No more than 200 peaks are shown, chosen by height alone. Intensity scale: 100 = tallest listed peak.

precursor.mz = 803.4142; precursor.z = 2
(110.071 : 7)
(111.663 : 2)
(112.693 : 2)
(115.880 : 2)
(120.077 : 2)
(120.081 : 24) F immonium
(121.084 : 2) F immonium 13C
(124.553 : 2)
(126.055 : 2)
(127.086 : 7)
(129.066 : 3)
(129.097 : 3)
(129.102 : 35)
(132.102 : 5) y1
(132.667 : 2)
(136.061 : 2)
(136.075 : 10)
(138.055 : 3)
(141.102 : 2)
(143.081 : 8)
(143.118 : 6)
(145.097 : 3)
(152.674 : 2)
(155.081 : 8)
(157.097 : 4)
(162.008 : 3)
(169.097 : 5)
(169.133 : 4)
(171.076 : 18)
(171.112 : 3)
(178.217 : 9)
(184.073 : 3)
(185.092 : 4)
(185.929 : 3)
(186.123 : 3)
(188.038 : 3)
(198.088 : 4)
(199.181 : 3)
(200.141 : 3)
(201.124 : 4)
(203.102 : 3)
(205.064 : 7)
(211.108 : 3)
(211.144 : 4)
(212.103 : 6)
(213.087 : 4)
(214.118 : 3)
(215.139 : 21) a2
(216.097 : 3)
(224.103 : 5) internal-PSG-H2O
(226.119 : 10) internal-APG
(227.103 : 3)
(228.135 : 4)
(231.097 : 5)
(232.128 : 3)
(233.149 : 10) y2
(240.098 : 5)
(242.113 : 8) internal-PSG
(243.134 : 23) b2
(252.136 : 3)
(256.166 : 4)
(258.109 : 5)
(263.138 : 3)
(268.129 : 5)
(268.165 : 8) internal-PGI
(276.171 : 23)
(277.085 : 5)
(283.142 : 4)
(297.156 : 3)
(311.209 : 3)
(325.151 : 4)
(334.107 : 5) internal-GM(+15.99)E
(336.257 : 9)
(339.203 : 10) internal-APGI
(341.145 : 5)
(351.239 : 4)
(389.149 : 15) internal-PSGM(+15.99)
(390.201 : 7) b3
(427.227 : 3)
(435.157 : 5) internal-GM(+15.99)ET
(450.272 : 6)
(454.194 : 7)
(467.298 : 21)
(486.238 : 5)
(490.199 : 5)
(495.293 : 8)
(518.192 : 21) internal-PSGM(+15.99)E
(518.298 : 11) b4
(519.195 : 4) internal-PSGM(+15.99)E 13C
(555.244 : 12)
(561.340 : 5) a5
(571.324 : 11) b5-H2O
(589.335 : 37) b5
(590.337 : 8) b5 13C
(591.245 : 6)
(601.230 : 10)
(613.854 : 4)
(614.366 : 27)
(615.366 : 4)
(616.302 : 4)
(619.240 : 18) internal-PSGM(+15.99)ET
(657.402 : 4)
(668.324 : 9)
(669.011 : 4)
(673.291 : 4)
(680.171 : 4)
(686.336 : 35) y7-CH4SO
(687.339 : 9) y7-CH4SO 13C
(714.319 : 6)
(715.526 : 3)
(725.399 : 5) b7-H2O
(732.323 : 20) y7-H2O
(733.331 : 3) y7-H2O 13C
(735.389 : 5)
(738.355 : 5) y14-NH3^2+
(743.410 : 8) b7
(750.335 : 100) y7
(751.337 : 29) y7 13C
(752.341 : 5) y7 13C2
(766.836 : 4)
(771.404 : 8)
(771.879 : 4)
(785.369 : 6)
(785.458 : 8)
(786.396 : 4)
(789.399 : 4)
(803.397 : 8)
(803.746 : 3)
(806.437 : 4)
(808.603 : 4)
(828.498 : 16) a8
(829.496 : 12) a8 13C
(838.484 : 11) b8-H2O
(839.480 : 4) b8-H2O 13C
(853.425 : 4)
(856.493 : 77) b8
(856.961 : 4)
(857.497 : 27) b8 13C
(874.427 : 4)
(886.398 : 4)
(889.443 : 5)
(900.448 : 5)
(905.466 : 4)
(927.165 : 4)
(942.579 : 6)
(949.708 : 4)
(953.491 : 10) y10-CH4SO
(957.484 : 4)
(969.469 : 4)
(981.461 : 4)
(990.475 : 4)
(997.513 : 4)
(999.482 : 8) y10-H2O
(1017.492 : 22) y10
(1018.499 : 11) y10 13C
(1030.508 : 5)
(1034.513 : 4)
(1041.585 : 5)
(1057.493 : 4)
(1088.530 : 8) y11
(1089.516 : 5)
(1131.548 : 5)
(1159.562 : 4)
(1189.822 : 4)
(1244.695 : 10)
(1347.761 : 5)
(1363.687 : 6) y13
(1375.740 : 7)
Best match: LEFKAPGIPSGM(+15.99)ETL [confident]
Modifications: oxidation on M12 | Formula: C72H116N16O23S | Calculated monoisotopic mass: 1604.8120 Da | Explained intensity: 51% | Protein: Sulfotransferase 1A1 (SULT1A1, P50225)

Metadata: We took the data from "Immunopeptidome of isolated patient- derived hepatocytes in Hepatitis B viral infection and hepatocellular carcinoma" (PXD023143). Species: Homo sapiens. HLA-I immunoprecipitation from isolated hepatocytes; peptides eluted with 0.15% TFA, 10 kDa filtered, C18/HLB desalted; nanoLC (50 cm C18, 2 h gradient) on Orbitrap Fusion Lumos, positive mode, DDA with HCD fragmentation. Sample details: extract: HLA-I bound peptides (immunoprecipitation). The spectra come from peptides that were not subjected to protease digestion. Data were collected with HCD fragmentation on Orbitrap Fusion Lumos.